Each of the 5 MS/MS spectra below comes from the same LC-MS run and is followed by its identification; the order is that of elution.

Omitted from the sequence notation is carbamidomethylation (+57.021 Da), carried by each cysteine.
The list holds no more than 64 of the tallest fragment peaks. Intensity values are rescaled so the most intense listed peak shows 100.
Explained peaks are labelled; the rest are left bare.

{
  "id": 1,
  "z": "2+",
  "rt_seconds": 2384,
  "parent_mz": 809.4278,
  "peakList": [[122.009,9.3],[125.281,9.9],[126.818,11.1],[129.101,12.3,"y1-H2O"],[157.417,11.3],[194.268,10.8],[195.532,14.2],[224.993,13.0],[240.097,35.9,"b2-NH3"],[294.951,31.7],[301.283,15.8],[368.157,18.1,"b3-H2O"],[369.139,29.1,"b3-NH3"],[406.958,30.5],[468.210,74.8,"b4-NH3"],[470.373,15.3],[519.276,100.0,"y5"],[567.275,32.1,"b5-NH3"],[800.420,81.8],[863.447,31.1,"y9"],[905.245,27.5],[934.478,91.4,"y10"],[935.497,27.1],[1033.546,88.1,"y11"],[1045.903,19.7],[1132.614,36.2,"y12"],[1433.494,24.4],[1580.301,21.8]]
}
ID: QQEVVVAGSSLPTSSK isolated at M+1 (90%)
Calculated mass: 1615.8417 Da

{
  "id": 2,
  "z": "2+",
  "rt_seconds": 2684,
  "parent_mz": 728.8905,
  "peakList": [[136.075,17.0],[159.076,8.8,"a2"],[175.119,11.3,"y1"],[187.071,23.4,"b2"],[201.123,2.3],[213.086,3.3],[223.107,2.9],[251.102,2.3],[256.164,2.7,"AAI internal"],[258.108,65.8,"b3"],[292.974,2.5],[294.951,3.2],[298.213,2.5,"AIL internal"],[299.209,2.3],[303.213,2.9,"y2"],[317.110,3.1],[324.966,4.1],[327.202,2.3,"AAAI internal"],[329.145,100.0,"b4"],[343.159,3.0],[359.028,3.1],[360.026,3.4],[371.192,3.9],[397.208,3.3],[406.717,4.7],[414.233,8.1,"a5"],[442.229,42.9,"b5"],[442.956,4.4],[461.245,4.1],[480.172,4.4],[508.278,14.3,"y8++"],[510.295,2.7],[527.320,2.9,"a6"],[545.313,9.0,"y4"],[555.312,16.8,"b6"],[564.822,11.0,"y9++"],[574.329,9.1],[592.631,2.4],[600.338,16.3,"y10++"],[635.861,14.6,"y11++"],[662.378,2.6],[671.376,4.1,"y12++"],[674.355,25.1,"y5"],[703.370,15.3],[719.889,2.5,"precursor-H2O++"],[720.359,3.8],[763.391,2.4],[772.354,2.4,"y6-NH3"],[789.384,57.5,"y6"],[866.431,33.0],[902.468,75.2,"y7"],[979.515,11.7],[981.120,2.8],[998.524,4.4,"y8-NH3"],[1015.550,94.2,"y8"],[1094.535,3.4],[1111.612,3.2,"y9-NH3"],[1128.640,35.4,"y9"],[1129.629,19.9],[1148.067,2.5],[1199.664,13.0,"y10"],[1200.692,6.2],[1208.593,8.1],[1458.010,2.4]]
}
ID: DAAAILLDEQNKR (99%)
Calculated mass: 1455.7682 Da

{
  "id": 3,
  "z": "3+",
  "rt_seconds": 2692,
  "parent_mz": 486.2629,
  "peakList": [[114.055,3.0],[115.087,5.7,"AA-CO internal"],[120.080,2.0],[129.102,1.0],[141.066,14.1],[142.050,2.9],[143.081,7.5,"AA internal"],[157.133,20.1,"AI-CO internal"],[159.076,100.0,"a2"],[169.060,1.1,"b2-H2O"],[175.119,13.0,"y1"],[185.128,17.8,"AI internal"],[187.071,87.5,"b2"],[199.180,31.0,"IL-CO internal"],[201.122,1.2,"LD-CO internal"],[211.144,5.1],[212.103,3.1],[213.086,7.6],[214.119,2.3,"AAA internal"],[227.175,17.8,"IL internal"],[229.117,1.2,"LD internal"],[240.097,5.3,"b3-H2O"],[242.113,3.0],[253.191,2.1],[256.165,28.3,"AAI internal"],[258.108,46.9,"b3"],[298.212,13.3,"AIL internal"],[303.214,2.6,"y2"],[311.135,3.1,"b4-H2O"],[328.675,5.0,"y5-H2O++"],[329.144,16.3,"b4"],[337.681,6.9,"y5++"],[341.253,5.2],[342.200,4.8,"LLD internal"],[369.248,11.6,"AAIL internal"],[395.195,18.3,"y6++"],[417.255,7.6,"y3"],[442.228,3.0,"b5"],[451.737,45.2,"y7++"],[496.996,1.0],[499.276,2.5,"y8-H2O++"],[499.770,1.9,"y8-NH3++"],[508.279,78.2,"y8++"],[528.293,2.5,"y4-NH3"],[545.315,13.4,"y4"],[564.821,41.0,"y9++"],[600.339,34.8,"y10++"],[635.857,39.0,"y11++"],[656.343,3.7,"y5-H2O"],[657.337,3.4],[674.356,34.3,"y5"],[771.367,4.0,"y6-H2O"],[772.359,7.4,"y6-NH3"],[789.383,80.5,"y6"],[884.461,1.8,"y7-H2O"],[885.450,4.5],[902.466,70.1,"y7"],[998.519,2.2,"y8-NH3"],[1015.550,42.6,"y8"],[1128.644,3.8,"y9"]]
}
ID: DAAAILLDEQNKR (99%)
Calculated mass: 1455.7682 Da

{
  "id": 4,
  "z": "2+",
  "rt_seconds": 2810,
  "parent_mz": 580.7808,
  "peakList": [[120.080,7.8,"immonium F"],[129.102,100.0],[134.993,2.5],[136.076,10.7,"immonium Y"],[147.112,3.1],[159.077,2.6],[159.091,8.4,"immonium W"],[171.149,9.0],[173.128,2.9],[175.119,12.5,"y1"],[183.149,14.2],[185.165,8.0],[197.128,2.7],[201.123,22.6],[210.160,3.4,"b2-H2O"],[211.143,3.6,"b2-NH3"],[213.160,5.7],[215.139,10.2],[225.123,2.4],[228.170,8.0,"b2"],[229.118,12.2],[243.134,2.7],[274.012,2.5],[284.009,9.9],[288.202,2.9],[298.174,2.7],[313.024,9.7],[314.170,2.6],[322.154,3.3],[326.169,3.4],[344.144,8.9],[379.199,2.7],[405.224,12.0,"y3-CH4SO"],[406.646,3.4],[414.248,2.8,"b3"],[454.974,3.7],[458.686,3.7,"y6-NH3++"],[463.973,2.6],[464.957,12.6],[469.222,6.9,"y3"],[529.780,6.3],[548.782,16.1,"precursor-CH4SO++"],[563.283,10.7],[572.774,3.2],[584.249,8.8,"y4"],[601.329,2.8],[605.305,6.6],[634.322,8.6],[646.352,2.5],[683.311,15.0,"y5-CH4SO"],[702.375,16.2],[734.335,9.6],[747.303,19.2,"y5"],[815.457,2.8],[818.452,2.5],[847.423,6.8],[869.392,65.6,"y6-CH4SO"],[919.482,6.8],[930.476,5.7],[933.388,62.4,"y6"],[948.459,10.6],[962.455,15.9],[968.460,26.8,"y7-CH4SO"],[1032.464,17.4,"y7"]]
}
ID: KVWYDM(+15.99)FR (99%)
Calculated mass: 1159.5485 Da

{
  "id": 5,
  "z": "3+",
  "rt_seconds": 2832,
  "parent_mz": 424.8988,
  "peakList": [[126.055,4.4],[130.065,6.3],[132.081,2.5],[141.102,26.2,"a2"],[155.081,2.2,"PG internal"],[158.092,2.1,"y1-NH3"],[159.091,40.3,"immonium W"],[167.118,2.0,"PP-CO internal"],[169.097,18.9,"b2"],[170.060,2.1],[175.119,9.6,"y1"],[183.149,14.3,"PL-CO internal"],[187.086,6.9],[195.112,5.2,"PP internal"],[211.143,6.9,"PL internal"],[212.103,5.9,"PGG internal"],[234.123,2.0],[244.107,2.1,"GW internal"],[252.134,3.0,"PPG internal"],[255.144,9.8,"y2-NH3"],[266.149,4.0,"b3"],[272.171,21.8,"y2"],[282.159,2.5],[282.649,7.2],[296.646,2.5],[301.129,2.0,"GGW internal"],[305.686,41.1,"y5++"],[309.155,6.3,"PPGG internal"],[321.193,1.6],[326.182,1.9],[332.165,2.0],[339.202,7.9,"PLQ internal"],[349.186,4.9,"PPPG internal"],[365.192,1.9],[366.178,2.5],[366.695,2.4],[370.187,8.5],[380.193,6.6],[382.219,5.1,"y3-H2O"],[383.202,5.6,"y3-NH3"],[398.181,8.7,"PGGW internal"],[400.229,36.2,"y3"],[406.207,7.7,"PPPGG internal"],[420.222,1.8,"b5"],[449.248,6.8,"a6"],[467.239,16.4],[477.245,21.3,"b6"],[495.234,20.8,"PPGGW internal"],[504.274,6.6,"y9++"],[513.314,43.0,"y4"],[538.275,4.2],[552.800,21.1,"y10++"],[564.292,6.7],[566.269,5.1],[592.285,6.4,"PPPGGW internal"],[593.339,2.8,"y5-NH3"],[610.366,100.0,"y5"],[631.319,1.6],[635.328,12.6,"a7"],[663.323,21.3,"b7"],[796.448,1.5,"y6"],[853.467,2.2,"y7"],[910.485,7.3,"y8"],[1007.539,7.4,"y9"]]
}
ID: APPPGGWPLQPR (99%)
Calculated mass: 1271.6775 Da

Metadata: Taxonomy: Homo sapiens. Proteins were proteolysed with trypsin. Frag. method: HCD.